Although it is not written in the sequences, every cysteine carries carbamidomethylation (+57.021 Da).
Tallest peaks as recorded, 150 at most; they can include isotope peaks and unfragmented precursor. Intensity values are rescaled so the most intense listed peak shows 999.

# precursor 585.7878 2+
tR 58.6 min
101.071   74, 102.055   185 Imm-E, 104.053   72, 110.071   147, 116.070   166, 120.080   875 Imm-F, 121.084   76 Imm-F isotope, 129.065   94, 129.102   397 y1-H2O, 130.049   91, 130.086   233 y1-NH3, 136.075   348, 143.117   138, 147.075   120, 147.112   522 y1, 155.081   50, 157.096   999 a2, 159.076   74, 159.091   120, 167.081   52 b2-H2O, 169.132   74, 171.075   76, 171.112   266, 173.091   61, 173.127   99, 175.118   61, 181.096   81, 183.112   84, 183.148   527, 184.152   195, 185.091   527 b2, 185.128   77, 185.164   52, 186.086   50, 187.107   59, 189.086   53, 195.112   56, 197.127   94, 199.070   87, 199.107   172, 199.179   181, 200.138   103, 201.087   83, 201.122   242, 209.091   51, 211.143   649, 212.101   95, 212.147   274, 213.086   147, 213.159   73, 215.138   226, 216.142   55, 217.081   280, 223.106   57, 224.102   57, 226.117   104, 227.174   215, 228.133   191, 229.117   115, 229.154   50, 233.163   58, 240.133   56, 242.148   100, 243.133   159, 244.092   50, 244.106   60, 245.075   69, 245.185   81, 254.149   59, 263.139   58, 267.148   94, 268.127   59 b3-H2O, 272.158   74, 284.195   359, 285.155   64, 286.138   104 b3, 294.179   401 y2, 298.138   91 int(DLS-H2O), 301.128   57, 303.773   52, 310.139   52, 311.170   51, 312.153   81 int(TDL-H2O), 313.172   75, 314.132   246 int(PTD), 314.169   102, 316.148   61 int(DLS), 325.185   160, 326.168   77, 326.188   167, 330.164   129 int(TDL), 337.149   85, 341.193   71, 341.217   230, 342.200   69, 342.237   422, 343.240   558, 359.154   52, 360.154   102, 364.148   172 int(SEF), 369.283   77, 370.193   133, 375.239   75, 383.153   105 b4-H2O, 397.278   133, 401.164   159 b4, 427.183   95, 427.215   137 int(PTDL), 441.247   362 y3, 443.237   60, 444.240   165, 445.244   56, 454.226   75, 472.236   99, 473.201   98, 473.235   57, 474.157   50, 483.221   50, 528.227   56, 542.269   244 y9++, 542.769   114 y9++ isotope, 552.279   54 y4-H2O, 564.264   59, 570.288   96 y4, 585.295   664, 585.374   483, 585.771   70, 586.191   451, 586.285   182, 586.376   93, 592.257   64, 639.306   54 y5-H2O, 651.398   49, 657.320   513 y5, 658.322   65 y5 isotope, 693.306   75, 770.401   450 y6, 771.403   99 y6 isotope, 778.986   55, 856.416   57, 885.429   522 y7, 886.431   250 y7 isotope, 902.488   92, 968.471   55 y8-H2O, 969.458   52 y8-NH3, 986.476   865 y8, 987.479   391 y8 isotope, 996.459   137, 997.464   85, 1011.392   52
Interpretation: SPTDLSEFFK (prob. 99%)
Modifications: none
Precursor mass error: +0.5 ppm
Share of listed intensity explained: 40%
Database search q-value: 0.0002
Source protein: Tripeptidyl-peptidase 1 (LOC116287345, A0A6P8HB33)
Protein positions: 251-260
Neutral mass: 1169.561 Da
Order not fixed by the main ion series: none

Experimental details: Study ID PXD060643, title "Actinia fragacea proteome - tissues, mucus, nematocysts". Species: Actinia fragacea. The sample: extract: SDT buffer protein extract, trypsin digest. The proteins were cleaved with trypsin. Instrument for these spectra: Q Exactive HF.